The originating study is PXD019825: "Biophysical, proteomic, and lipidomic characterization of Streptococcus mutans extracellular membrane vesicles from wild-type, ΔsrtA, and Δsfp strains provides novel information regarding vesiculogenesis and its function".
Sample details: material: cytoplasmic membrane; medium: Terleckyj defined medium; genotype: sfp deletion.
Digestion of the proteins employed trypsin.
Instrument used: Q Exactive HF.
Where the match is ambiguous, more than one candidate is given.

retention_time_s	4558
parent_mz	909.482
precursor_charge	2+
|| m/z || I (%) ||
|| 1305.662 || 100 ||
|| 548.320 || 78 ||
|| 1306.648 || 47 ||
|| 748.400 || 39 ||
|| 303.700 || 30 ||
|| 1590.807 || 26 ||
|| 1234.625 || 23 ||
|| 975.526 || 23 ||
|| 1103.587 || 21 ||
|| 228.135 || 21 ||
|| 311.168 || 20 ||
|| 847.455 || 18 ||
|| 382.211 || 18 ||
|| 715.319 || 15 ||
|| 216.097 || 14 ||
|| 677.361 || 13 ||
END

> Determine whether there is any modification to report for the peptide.
No.

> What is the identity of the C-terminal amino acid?
Residue: arginine (R).

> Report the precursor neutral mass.
By the relation M = (m/z − 1.00728) × 2, M is 1816.949 Da.

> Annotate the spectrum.
b2 = 228.135 | b3-18 = 311.168 | b4-18 = 382.211 | y4 = 548.320 | y5 = 677.361 | y6 = 748.400 | y8 = 975.526 | y9 = 1103.587 | y10 = 1234.625 | y11 = 1305.662

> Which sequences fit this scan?
VQTAIAMQQVAEPYIR
How sure: 99%

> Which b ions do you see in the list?
b2.

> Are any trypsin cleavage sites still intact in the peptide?
No missed cleavages.

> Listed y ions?
y4, y5, y6, y8, y9, y10 and y11.